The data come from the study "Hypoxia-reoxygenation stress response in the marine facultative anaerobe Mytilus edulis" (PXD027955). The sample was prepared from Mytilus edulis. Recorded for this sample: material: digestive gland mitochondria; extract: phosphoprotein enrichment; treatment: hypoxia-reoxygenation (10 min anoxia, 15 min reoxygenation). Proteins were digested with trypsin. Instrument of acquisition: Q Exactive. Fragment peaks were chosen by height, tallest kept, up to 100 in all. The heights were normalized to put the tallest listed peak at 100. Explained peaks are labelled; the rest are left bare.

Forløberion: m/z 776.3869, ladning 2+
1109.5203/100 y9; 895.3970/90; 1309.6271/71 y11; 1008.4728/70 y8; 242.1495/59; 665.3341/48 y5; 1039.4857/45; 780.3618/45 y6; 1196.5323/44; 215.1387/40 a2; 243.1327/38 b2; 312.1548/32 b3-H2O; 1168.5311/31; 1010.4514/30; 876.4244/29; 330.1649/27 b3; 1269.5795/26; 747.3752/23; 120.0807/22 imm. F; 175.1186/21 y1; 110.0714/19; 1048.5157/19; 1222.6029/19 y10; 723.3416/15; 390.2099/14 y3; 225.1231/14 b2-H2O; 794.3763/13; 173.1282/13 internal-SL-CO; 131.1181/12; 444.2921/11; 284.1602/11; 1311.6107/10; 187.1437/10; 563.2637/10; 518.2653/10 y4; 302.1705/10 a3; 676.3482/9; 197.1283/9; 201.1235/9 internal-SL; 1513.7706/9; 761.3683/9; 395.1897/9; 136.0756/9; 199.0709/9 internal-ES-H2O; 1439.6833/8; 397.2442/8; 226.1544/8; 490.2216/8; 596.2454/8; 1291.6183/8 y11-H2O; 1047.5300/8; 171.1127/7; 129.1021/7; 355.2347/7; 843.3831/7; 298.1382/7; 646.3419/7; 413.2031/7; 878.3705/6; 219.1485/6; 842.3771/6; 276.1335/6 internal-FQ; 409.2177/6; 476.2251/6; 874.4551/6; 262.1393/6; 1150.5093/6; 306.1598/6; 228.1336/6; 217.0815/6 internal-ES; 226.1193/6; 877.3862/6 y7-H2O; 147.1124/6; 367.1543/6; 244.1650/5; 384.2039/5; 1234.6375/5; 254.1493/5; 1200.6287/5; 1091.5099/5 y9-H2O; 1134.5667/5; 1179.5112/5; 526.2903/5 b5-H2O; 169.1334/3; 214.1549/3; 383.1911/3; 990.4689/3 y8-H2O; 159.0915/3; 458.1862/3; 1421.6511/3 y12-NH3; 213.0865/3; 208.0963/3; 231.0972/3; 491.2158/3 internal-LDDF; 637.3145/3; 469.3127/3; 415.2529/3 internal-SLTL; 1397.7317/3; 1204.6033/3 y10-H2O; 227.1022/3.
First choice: LESLTLDDFQSQR [confident, 99%]
Theoretical neutral mass: 1550.7577 Da
Precursor mass error: +1.0 ppm
Share of listed intensity explained: 45%
Source protein: DNAJC10 (MEDL_41270, A0A8S3TCF6)
Protein positions: 122-134
Neutral mass: 1550.759 Da